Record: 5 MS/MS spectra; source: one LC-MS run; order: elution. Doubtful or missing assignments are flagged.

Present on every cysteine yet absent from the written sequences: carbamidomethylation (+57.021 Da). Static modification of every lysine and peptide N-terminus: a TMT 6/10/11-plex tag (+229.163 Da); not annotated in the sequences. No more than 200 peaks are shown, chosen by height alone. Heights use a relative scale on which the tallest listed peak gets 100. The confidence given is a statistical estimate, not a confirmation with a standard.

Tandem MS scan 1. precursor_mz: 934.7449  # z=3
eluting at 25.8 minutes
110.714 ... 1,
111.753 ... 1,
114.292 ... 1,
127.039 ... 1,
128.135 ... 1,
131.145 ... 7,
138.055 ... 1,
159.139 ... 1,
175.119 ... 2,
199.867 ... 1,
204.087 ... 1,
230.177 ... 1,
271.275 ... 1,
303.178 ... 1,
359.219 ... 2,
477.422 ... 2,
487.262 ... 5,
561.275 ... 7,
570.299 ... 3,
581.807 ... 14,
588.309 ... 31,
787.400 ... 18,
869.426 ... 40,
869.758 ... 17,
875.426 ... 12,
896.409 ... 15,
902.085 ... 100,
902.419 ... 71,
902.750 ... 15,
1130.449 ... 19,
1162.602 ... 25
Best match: ESDKEDGRES(ph)PSY(ph)DTPSQR picked at isotope +1 (confidence 0.85)
Interpreted peaks:
- reporter, 128.135
- reporter, 131.145
- y1, 175.119
- y2, 303.178
- b1, 359.219
- y4, 487.262
- b3, 561.275
- y5-H2O, 570.299
- b6^2, 581.807
- y5, 588.309
- b10-H3PO4^2, 787.400
- y9, 1130.449
- b6, 1162.602

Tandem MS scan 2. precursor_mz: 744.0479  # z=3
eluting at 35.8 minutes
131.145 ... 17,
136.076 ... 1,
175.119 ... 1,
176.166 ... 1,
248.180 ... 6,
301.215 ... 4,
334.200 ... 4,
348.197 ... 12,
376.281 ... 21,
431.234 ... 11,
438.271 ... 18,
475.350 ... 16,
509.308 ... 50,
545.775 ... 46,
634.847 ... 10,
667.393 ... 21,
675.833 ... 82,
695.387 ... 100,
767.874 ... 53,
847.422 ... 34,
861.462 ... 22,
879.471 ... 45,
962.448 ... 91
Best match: no confident match

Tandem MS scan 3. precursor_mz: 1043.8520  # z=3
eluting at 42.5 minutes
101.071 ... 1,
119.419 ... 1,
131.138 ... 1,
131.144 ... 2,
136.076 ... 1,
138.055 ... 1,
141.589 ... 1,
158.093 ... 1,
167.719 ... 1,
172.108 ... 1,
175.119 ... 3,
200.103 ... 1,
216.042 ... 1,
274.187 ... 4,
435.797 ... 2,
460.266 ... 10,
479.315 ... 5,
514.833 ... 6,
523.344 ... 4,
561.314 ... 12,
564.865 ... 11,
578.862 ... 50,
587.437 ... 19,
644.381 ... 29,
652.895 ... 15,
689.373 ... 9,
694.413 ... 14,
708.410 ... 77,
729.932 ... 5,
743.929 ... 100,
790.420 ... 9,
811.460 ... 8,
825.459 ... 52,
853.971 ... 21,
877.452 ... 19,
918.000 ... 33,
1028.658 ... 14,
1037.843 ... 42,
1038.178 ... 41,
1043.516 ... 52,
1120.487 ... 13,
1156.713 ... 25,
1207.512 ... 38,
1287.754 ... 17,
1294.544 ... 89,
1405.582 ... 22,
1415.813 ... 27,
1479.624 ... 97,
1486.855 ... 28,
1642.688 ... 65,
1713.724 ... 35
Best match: KPSVSAQMQAYGQSSY(ph)STQTWVR picked at isotope +1 (confidence 0.99)
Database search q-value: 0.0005
Interpreted peaks:
- imm. Q, 101.071
- reporter, 131.138
- reporter, 131.144
- imm. Y, 136.076
- y1-NH3, 158.093
- internal-AQ-CO, 172.108
- y1, 175.119
- internal-AQ, 200.103
- imm. Y(ph), 216.042
- y2, 274.187
- b4^2, 435.797
- y3, 460.266
- b5^2, 479.315
- b6^2, 514.833
- y4, 561.314
- b7^2, 578.862
- b1, 587.437
- b8^2, 644.381
- y5, 689.373
- b9^2, 708.410
- b10^2, 743.929
- y6, 790.420
- b11^2, 825.459
- b12^2, 853.971
- y7, 877.452
- b13^2, 918.000
- b6, 1028.658
- prec-NH3^3, 1037.843
- prec-NH3^3+i, 1038.178
- prec^3, 1043.516
- y8, 1120.487
- b7, 1156.713
- y9, 1207.512
- b8, 1287.754
- y10, 1294.544
- y11-NH3, 1405.582
- b9, 1415.813
- y12, 1479.624
- b10, 1486.855
- y13, 1642.688
- y14, 1713.724

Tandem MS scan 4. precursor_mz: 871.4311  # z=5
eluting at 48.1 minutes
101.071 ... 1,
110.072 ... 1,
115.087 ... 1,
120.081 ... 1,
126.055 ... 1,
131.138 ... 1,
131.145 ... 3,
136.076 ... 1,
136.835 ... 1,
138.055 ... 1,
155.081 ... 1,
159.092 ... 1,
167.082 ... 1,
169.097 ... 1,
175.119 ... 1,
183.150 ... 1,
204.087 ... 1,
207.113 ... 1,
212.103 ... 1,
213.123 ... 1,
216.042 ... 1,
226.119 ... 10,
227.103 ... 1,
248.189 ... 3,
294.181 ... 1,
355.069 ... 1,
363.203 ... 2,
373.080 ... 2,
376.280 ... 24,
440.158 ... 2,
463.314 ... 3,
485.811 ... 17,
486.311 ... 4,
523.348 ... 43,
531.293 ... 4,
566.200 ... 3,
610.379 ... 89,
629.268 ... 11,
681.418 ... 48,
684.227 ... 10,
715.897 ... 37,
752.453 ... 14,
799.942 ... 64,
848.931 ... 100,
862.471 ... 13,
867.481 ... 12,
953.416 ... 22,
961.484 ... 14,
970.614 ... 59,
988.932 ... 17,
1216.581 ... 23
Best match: AKTQT(ph)PPVS(ph)PAPQPTEERLPSSPVY(ph)EDAASFK (confidence 0.45); else AKT(ph)QTPPVS(ph)PAPQPTEERLPSSPVY(ph)EDAASFK (confidence 0.20); else AKTQT(ph)PPVS(ph)PAPQPTEERLPSS(ph)PVYEDAASFK (confidence 0.10)
The peaks do not settle the modification site.
Interpreted peaks (top candidate):
- imm. Q, 101.071
- imm. F, 120.081
- reporter, 131.138
- reporter, 131.145
- imm. Y, 136.076
- internal-PA, 169.097
- imm. Y(ph), 216.042
- internal-PQ, 226.119
- internal-PPV, 294.181
- internal-Y(ph)E-H2O, 355.069
- internal-Y(ph)E, 373.080
- y1, 376.280
- internal-PVY(ph), 440.158
- b5-H3PO4^2, 485.811
- b5-H3PO4^2+i, 486.311
- y2, 523.348
- y3, 610.379
- internal-PPVS(ph)PA, 629.268
- y4, 681.418
- internal-PVY(ph)ED, 684.227
- b9-H3PO4^2, 715.897
- y5, 752.453
- b11-H3PO4^2, 799.942
- b11^2, 848.931
- y6, 867.481
- b13^2, 961.484
- b5-H3PO4, 970.614
- y19^2, 1216.581

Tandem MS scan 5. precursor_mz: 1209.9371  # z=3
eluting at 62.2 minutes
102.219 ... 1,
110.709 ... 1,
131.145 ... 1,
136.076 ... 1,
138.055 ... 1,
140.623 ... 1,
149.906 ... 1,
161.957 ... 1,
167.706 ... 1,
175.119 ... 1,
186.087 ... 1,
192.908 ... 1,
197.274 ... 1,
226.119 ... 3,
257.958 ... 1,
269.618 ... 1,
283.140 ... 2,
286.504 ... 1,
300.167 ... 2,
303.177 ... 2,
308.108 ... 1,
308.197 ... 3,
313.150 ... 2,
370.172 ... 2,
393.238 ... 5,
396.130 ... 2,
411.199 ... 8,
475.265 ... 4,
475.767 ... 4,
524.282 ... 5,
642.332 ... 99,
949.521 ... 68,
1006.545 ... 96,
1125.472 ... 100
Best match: YPNY(ph)MFPSQGITPQGQIAGFIGPPIPQNQR picked at isotope +2 (confidence 0.50)
Interpreted peaks:
- reporter, 131.145
- imm. Y, 136.076
- y1, 175.119
- internal-QG, 186.087
- internal-PQ, 226.119
- internal-PQG, 283.140
- y2, 303.177
- internal-PPI, 308.197
- internal-PSQ, 313.150
- internal-PSQG, 370.172
- b1, 393.238
- internal-PQGQ, 411.199
- y8^2, 475.265
- y8^2+i, 475.767
- internal-PQGQI, 524.282
- y5, 642.332
- y8, 949.521
- y9, 1006.545
- b6, 1125.472

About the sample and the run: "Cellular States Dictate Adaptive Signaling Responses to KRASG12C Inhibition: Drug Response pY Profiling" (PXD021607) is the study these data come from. This sample is of Homo sapiens origin. Cells lysed in denaturing buffer, reduced/alkylated, trypsin digested, desalted; anti-phosphotyrosine (pY-1000) immunoprecipitation, TMT labelling, IMAC enrichment; nanoLC-MS/MS on Q Exactive HF-X with TMT quantification. Digestion enzyme: trypsin.